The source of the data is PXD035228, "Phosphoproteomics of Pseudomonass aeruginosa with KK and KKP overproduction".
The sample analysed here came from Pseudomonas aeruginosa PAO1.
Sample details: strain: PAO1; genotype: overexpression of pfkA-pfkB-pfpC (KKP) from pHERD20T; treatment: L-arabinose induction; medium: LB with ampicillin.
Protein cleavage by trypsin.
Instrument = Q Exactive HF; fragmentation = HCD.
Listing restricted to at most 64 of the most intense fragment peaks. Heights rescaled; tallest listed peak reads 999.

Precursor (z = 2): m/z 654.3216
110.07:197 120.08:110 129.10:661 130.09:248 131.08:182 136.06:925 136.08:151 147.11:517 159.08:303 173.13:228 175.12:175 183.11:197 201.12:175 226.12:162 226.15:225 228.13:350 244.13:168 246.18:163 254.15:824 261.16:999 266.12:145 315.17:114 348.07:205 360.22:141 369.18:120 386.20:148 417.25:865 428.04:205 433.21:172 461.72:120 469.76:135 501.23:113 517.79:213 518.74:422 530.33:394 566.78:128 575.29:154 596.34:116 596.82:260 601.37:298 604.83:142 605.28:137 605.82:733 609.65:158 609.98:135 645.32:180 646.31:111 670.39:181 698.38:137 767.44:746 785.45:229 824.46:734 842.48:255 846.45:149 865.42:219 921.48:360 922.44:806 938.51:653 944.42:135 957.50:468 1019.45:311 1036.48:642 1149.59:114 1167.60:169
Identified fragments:
147.11 y1
261.16 y2
360.22 y3
417.25 y4
530.33 y5
601.37 y6
865.42 y8
433.21 y8²⁺
922.44 y9
461.72 y9²⁺
1036.48 y10
518.74 y10²⁺
575.29 y11²⁺
159.08 b2
386.20 b4
129.10 y1-H2O
130.09 y1-NH3
244.13 y2-NH3
670.39 y7-H3PO4
767.44 y8-H3PO4
824.46 y9-H3PO4
938.51 y10-H3PO4
1019.45 y10-NH3
469.76 y10-H3PO4²⁺
566.78 y11-NH3²⁺
254.15 b3-H2O
369.18 b4-NH3
131.08 a2
645.32 precursor-H2O²⁺
173.13 int(SI-CO)
183.11 int(SI-H2O)
201.12 int(SI)
228.13 int(IN)
315.17 int(SIN)
Candidates:
#1 ASINGPS[+79.9663]ALGVNK - very high, 99%
Mods: phosphorylation on S7
Elemental formula: C52H91N16O21P
Calculated monoisotopic mass: 1306.6282 Da
Precursor mass error: +0.3 ppm
Share of listed intensity explained: 65%
Bond coverage: 10 of 12
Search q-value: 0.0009
Taxon: Pseudomonas aeruginosa
Observed mass: 1306.629 Da
Stretches of unproven order: A1-S2, P6-S7